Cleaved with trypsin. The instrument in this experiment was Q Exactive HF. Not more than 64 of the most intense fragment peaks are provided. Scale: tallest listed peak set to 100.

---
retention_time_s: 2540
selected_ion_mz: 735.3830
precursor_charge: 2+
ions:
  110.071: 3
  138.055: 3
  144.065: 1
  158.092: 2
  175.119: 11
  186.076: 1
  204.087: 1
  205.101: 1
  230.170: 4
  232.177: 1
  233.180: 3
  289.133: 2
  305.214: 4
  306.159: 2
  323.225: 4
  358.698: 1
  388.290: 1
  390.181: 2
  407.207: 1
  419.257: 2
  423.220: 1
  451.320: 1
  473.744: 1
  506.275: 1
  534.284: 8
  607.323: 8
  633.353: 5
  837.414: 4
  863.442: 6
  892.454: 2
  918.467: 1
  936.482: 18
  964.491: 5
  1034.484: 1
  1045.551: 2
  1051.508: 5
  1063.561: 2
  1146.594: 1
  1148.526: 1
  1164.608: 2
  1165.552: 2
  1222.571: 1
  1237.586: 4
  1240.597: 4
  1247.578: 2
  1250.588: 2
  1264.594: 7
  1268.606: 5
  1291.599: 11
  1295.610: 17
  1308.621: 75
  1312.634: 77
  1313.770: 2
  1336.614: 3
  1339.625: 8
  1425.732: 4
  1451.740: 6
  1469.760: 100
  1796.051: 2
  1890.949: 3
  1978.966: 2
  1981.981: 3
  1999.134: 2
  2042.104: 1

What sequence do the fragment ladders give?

Precursor at m/z 735.3830 and 2+, hence neutral mass 1468.751 Da.

Beginning at water plus a proton (19.018), read the y ions from the C-terminus:
y1 175.119: +156.101 = R
y2 306.159: +131.040 = M
y3 407.207: +101.048 = T
y4 506.275: +99.068 = V
y5 607.323: +101.048 = T
y7 837.414: +230.091 = a gap that fits E + T, or M + V (order open)
y8 936.482: +99.068 = V
y9 1051.508: +115.026 = D
Last y ion to whole peptide (MH+): 418.25 = N with the terminal +304.21

The b-ion series, read from the N-terminus, with a start of 1.007 (one proton):
b1 419.257: +418.250 = N with the terminal +304.21
b2 534.284: +115.027 = D
b3 633.353: +99.069 = V
b5 863.442: +230.089 = a gap that fits E + T, or M + V (order open)
b6 964.491: +101.049 = T
b7 1063.561: +99.070 = V
b8 1164.608: +101.047 = T
The gap from the last b ion to the whole peptide (MH+, less water) is 287.14, which corresponds to a gap that fits M + R, or T + W (order open)

Combined: [+304.2071]-NDV[230.089 Da]TVTMR. These steps give only the mass of each gap.

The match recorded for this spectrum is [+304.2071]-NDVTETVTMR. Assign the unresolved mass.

Gap 230.089 -> TE (230.090)
Its calculated mass is 1468.752 Da, and the precursor gives 1468.751.

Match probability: 0.99
Fragment ions: {"175.119": "y1 +R", "306.159": "y2 +M", "407.207": "y3 +T", "506.275": "y4 +V", "607.323": "y5 +T", "837.414": "y7 +TE", "936.482": "y8 +V", "1051.508": "y9 +D", "419.257": "b1 +[+304.2071]-N", "534.284": "b2 +D", "633.353": "b3 +V", "863.442": "b5 +TE", "964.491": "b6 +T", "1063.561": "b7 +V", "1164.608": "b8 +T", "158.092": "y1-NH3", "289.133": "y2-NH3", "390.181": "y3-NH3", "918.467": "y8-H2O", "1034.484": "y9-NH3", "1045.551": "b7-H2O", "1146.594": "b8-H2O", "1469.760": "parent", "305.214": "intact tag"}